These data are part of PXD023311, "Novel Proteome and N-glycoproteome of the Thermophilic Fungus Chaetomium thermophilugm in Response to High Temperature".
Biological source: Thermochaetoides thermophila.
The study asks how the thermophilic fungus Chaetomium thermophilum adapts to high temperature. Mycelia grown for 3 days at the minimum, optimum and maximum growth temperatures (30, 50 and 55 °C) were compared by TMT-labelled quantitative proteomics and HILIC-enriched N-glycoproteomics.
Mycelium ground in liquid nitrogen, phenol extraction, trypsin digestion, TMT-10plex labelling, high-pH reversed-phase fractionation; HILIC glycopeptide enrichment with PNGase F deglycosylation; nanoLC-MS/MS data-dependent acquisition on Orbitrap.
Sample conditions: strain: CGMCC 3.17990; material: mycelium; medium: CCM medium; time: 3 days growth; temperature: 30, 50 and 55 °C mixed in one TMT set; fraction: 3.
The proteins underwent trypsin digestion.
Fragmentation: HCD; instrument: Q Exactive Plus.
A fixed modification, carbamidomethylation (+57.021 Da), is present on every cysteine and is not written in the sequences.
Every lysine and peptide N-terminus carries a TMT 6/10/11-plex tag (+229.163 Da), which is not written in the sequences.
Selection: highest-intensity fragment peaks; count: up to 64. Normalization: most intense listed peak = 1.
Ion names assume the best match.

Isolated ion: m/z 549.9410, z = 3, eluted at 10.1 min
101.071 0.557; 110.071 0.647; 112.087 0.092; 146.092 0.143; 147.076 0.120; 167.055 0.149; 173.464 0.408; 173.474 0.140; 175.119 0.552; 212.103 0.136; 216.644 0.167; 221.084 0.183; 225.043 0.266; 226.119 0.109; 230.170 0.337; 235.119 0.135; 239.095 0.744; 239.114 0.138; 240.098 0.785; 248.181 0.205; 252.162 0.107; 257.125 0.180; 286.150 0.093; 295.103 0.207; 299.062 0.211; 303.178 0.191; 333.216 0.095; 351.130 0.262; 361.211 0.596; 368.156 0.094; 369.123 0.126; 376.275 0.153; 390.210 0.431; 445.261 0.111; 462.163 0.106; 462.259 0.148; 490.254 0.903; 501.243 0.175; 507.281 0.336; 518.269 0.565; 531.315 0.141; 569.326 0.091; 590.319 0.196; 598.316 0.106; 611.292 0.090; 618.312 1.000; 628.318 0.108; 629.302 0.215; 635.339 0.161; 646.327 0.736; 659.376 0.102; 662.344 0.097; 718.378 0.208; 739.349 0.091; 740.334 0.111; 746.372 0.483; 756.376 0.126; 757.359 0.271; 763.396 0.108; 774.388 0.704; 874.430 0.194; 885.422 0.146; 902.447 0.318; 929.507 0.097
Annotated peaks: b3 = 618.312, b2 = 490.254, y5 = 646.327, y6 = 774.388, b1 = 361.211, y4 = 518.269, Imm-Q = 101.071, y1 = 175.119, b4 = 746.372, y3 = 390.210, tag ion = 230.170, y7 = 902.447, y6-17 = 757.359, y5-17 = 629.302, a4 = 718.378, a3 = 590.319, b5 = 874.430, y2 = 303.178, int(QQ) = 257.125, y4-17 = 501.243, a2 = 462.259, y7-17 = 885.422, y6-18 = 756.376, y5-18 = 628.318, a1 = 333.216, y2-17 = 286.150, Imm-R-17 = 112.087
Likeliest peptide: MEQQQQQQSQR (confidence 0.99)
Modified residues: only the fixed ones
Molecular formula: C62[13C]4H111N22[15N]O24S
Calculated mass: 1646.7998 Da
Precursor error: +0.9 ppm
Cleavages seen: 10 of 10
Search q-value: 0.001
From protein: SET domain-containing protein (CTHT_0030360, G0S3R6)
Location: 596-606
Neutral mass: 1646.801 Da
Residues the ladder does not order: none